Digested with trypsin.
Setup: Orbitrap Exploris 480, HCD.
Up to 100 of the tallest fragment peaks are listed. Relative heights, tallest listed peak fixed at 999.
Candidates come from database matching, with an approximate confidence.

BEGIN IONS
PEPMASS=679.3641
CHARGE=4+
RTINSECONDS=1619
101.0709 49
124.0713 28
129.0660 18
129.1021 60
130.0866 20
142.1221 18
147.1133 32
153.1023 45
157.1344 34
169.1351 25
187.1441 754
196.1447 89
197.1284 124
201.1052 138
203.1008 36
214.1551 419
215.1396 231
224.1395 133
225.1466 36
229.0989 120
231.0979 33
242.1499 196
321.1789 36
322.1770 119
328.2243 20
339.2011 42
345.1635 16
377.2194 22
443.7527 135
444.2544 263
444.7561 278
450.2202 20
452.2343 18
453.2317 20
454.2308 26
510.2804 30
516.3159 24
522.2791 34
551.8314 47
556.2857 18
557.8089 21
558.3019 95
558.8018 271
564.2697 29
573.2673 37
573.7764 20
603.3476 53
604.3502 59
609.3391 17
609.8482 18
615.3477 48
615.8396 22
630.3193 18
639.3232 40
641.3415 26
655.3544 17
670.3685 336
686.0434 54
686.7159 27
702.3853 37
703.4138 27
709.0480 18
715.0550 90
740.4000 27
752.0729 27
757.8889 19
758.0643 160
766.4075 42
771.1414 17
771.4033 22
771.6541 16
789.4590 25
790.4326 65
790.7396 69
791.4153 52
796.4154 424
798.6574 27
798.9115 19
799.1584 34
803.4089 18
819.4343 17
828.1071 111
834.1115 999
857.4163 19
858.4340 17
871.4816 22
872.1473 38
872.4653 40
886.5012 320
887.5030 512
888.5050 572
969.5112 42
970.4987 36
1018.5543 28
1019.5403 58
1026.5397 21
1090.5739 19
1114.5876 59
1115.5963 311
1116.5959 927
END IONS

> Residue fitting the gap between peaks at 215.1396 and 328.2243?
Peak-to-peak difference 113.0847; matches leucine or isoleucine (L/I), residue mass 113.0841.

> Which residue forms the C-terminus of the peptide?
K = lysine.

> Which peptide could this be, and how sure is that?
1. TIIDESGRTPLQGEDAIRALKESSK: very high

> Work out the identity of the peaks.
y1 (147.11), y3 (321.18), y4 (450.22), y9++ (516.32), y10++ (551.83), y11++ (609.34), y13++ (702.39), y14++ (766.41), y16++ (871.48), y19+++ (686.04), y20+++ (715.06), y21+++ (758.06), y22+++ (796.42), y23+++ (834.11), b2 (215.14), b3 (328.22), y1-H2O (129.10), y1-NH3 (130.09), y14-NH3++ (757.89), y19-H2O++ (1019.54), b2-H2O (197.13), a2 (187.14), internal PLQ (339.20), Imm-Q (101.07)

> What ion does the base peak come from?
What appears at m/z 834.1115 is y23+++, namely the last 23 residues (IDESGRTPLQGEDAIRALKESSK), charge 3+.

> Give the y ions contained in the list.
y1, y3, y4, y9, y10, y11, y13, y14, y16, y19, y20, y21, y22 and y23.

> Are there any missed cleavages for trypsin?
n = 3; after R8, R18 and K21.